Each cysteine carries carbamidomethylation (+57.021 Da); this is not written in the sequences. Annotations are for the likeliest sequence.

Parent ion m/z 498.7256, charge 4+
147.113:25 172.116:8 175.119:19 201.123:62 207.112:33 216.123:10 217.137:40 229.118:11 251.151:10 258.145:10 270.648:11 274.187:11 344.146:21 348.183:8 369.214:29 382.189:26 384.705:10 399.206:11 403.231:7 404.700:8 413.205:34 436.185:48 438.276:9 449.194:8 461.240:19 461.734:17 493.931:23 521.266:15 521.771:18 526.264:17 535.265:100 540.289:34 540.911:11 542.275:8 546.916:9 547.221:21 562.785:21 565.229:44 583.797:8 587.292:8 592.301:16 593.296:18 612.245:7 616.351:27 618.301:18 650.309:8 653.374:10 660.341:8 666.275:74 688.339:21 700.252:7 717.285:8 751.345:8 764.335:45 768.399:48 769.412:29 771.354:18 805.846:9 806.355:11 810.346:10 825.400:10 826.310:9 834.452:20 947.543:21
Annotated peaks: 147.113 (y1 +K); 436.185 (y3 +CE); 565.229 (y4 +E); 666.275 (y5 +T); 826.310 (y6 +C); 805.846 (y13^2); 382.189 (b3 +MLH); 825.400 (b7); 413.205 (b7^2); 461.734 (b8^2 +P); 535.265 (b9^2 +F); 583.797 (b10^2 +P); 258.145 (y2-H2O); 547.221 (y4-H2O); 404.700 (b7-NH3^2); 526.264 (b9-H2O^2); 217.137 (a2); 806.355 (y13^2 iso1)
What it could be:
* MLHTGERPFPCTECEK - confident, 99%
Formula: C83H130N24O27S3
Monoisotopic mass: 1990.8699 Da
Error: +1.7 ppm
Share of listed intensity explained: 39%
Backbone bonds with an ion: 9 of 15
Measured neutral mass: 1990.873 Da
Residues whose order the peaks leave open: M1-H3, T4-R7, C14-E15

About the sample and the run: The analysed material came from Homo sapiens. The sample: strain: U2OS; treatment: untreated; time: 0 h; extract: His10-SUMO-2 conjugate purification (denaturing). Proteins were subjected to digestion with trypsin. Fragmentation = HCD.